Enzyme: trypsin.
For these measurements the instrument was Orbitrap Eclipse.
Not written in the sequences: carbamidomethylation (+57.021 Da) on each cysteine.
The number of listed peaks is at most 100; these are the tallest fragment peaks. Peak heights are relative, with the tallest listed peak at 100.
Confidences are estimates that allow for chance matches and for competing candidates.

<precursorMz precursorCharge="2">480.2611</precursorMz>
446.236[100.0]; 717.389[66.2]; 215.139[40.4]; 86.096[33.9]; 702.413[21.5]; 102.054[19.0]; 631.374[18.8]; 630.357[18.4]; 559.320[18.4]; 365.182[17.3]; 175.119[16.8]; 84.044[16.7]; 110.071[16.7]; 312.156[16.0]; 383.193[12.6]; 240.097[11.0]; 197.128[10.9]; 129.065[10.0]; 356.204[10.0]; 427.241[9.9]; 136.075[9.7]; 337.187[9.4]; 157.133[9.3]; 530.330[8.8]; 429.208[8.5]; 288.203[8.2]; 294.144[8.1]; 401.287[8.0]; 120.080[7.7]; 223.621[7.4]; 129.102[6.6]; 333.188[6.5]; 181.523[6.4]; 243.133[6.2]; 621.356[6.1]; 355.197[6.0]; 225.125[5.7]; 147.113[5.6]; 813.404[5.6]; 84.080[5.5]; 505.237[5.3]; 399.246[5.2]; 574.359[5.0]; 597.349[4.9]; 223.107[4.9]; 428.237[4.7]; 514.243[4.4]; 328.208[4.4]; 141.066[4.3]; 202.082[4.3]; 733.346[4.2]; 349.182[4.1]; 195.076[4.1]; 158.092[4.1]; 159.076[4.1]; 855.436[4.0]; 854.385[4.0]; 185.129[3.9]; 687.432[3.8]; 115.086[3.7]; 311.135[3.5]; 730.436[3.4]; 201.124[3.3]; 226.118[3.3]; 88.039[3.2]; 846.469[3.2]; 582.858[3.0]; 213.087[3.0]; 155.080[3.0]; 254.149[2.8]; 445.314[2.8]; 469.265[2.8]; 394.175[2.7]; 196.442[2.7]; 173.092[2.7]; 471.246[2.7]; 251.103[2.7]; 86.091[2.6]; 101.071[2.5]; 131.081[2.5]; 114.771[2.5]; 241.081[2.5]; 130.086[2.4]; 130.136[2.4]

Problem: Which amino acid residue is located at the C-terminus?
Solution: Residue: arginine (R).

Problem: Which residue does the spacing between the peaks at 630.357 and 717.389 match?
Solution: gap=87.032; residue=serine (S); residue mass=87.032

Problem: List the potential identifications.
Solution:
1. ELSALPSSR (near certain)

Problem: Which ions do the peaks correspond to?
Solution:
imm E-H2O 84.04
imm L/I 86.10
a1 102.05
internal SA-CO 131.08
internal SA-H2O 141.07
internal AL-CO 157.13
y1-NH3 158.09
internal SA 159.08
y1 175.12
internal AL 185.13
internal LS 201.12
a2 215.14
y4^2 223.62
b2-H2O 225.13
b2 243.13
b3-H2O 312.16
y3 349.18
b4-H2O 383.19
y4-NH3 429.21
y4 446.24
y5 559.32
y6 630.36
y7 717.39
Probably co-isolated: EQATEILR (2+), giving y2 288.20, y3 401.29, y4 530.33, y5 631.37, y6 702.41